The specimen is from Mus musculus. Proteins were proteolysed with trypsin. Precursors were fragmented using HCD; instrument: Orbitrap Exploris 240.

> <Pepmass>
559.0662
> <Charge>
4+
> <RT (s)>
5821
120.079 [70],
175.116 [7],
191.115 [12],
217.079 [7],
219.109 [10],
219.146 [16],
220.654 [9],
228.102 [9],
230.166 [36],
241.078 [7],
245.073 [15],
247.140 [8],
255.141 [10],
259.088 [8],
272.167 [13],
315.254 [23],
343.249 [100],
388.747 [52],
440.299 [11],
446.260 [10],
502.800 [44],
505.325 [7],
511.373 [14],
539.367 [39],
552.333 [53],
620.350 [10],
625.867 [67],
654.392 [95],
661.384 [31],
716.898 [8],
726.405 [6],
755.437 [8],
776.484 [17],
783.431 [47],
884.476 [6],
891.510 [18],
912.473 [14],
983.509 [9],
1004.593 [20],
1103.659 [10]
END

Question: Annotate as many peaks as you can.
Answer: y1 at 175.116; y2 at 272.167; y4 at 776.484; y4^2 at 388.747; y5 at 891.510; y5^2 at 446.260; y6 at 1004.593; y6^2 at 502.800; y7 at 1103.659; y7^2 at 552.333; y8^2 at 625.867; y9^2 at 661.384; b1 at 343.249; b2 at 440.299; b3 at 539.367; b4 at 654.392; b5 at 783.431; b6 at 912.473; b7 at 983.509; y2-NH3 at 255.141; y10-H2O^2 at 716.898; a1 at 315.254; a3 at 511.373; a5 at 755.437; a6 at 884.476; internal AF-CO at 191.115; internal DE-CO at 217.079; internal AF at 219.109; internal FV-CO at 219.146; internal EE-H2O at 241.078; internal DE at 245.073; internal FV at 247.140; internal EE at 259.088; internal FK(+229.16) at 505.325; internal DFK(+229.16) at 620.350; imm(F) at 120.079; cleaved tag at 230.166

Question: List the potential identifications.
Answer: (+229.16)-LPVDEEAFVIDFK(+229.16)PR - 99%